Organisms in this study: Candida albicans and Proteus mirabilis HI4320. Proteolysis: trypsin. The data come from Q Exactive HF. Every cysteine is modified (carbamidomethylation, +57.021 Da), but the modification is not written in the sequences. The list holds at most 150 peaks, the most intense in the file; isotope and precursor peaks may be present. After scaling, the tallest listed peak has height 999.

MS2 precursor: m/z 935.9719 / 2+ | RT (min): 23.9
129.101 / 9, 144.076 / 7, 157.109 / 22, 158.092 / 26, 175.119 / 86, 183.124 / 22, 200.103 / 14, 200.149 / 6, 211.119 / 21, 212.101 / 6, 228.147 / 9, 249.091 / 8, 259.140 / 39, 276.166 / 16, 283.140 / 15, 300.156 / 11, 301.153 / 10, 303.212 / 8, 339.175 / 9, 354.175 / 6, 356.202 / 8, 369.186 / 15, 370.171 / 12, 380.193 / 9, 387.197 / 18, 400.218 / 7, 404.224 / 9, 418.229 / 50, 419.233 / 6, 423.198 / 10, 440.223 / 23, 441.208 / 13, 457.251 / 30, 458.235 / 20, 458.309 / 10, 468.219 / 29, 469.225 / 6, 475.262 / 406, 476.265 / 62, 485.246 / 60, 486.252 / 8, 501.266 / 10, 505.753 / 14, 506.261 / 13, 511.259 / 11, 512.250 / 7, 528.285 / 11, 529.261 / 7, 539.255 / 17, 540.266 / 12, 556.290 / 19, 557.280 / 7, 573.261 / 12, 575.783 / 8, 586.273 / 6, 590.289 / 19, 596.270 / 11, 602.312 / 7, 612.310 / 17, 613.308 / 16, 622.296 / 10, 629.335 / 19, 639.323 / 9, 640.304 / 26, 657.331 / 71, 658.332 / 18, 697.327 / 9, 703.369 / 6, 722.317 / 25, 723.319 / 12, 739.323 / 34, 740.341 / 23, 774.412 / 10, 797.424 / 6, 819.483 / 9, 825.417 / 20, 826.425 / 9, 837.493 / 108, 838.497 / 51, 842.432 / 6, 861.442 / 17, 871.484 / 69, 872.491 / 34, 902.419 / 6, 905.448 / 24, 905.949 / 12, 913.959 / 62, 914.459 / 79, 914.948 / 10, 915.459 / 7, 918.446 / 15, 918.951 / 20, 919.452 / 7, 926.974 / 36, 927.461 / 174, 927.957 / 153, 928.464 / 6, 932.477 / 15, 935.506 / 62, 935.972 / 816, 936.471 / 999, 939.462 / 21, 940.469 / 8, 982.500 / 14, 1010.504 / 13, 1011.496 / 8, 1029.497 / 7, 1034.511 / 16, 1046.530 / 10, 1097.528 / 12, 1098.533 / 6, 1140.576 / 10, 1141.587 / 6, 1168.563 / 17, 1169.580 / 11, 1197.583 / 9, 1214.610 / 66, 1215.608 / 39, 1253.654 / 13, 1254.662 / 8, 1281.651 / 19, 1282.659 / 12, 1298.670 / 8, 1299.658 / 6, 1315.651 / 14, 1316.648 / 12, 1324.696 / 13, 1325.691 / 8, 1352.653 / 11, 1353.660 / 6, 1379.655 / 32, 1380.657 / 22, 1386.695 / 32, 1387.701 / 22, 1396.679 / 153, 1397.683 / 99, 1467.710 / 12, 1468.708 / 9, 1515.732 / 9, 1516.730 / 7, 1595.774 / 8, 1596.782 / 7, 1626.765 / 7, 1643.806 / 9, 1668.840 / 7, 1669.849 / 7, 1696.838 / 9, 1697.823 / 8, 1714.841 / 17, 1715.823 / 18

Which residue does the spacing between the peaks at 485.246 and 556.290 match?
Measured gap 71.044 versus residue mass 71.037: a match to alanine (A).

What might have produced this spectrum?
RAQEATPANASALDAQTR
Confidence: secure

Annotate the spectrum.
y(1)-18 157.109, y(1)-17 158.092, y(1) 175.119, internal AQ 200.103, a(2) 200.149, b(2)-17 211.119, b(2) 228.147, y(2)-17 259.140, y(2) 276.166, internal PAN 283.140, internal ALD 300.156, b(3)-17 339.175, internal PANA 354.175, b(3) 356.202, y(3)-17 387.197, y(3) 404.224, internal PANAS 441.208, y(4)-18 457.251, y(4)-17 458.235, b(4)-17 468.219, b(4)-17+i 469.225, y(4) 475.262, y(4)+i 476.265, b(4) 485.246, b(4)+i 486.252, b(10)^2 505.753, a(5) 528.285, b(5)-17 539.255, b(11)-18^2 540.266, b(5) 556.290, y(5)-17 573.261, b(12)-18^2 575.783, y(5) 590.289, a(6) 629.335, b(6)-18 639.323, b(6)-17 640.304, b(6) 657.331, b(6)+i 658.332, y(6) 703.369, y(7) 774.412, a(8) 797.424, b(8) 825.417, b(8)+i 826.425, y(8) 861.442, y(9)-18 914.459, y(9)-18+i 915.459, p-18^2 926.974, p-17^2 927.461, p-17^2+i 927.957, p-17^2+2i 928.464, y(9) 932.477, p^2 935.972, p^2+i 936.471, b(9) 939.462, b(9)+i 940.469, a(10) 982.500, b(10) 1010.504, y(10)-17 1029.497, y(10) 1046.530, b(11) 1097.528, b(11)+i 1098.533, a(12) 1140.576, a(12)+i 1141.587, b(12) 1168.563, y(12)-17 1197.583, y(12) 1214.610, y(12)+i 1215.608, a(13) 1253.654, a(13)+i 1254.662, b(13) 1281.651, b(13)+i 1282.659, y(13) 1315.651, y(13)+i 1316.648, b(14)-17 1379.655, b(14)-17+i 1380.657, y(14) 1386.695, y(14)+i 1387.701, b(14) 1396.679, b(14)+i 1397.683, b(15) 1467.710, b(15)+i 1468.708, y(15) 1515.732, y(15)+i 1516.730, b(16) 1595.774, b(16)+i 1596.782, y(16)-17 1626.765, y(16) 1643.806, b(17) 1696.838, y(17) 1714.841

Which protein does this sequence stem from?
Fumarate reductase flavoprotein subunit (frdA, B4EWY7, Proteus mirabilis), residues 414 to 431.

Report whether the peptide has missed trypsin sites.
After R1; 1 in total.